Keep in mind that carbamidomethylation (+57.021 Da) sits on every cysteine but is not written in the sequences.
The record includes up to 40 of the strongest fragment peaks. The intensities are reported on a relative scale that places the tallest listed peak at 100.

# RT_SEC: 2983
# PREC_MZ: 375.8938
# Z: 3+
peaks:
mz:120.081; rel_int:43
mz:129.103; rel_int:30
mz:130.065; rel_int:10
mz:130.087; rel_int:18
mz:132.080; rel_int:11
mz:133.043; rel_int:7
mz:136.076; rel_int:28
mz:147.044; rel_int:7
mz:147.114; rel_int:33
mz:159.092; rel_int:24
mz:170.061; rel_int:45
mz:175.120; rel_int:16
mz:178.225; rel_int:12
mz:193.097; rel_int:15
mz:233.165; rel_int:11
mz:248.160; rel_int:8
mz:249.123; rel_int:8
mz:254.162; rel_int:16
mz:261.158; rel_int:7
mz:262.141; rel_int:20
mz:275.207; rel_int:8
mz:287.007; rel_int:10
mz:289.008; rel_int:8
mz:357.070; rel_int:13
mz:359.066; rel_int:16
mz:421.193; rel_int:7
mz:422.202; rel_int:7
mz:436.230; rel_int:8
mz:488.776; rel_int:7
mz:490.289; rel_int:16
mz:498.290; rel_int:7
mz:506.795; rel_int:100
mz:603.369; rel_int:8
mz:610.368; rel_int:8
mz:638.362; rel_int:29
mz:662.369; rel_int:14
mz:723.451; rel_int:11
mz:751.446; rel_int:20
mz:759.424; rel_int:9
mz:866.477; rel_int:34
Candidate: LPRPSSLLDK [secure, 99%]
Modified residues: none; Chemical formula: C50H88N14O15; Calculated monoisotopic mass: 1124.6554 Da; Mass error: +3.7 ppm; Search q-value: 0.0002; Observed mass: 1124.660 Da
Identified fragments: y1 147.114, y2 262.141, y6 662.369, y7 759.424, y9 2+ 506.795, b6 638.362, b7 751.446, b9 2+ 490.289, y1-H2O 129.103, y1-NH3 130.087, y9-NH3 2+ 498.290, b3-H2O 2+ 175.120, a6 610.368, a7 723.451

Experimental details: Cleaved with trypsin. Spectra from Orbitrap Fusion Lumos, fragmentation method HCD.